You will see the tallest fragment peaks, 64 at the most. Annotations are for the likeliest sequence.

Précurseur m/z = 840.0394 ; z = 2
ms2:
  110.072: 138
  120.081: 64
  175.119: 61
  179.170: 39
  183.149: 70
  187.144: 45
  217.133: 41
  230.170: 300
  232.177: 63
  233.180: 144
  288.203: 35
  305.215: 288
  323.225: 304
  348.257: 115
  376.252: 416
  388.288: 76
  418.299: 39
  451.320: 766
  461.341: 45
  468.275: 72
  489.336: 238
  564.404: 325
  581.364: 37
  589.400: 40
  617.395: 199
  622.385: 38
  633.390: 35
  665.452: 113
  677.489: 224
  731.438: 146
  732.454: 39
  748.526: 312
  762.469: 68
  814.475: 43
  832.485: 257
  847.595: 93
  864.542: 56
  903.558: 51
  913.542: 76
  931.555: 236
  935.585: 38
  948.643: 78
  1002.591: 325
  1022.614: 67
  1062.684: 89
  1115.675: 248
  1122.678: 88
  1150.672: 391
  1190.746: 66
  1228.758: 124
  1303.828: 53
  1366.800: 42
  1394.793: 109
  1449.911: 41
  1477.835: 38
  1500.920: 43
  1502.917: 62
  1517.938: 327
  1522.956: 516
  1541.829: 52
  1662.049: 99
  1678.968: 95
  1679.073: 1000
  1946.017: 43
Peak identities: 451.320 is y1, 564.404 is y2, 677.489 is y3, 748.526 is y4, 847.595 is y5, 948.643 is y6, 1062.684 is y7, 1190.746 is y8, 1303.828 is y9, 376.252 is b1, 489.336 is b2, 617.395 is b3, 731.438 is b4, 832.485 is b5, 931.555 is b6, 1002.591 is b7, 1115.675 is b8, 1228.758 is b9, 814.475 is b5-H2O, 913.542 is b6-H2O, 348.257 is a1, 461.341 is a2, 589.400 is a3, 903.558 is a6, 1679.073 is p, 305.215 is intact tag
Proposed sequence: [+304.2071]-ALQNTVALLK[+304.2071] (prob. 99%)
PTMs: a TMTpro tag on the N-terminus and a TMTpro tag on K10
Elemental formula: C64[13C]14H137N15[15N]4O20
Error: +0.2 ppm
Share of listed intensity explained: 60%
From protein: Conserved oligomeric Golgi complex subunit 7 (LOC103063621, A0A9F2RBF2)
Precursor neutral mass: 1678.064 Da
Order not fixed by the main ion series: none

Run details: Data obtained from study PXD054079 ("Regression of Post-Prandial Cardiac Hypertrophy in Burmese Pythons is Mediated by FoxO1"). The sample comes from Python bivittatus. Sample details: material: heart ventricle tissue; mixed: pooled feeding timepoints (TMT multiplex). Digested with trypsin. Mass spectrometer used: Q Exactive HF-X. Peaks come from MaxQuant's processed lists, in which most multiply charged fragments are given as 1+.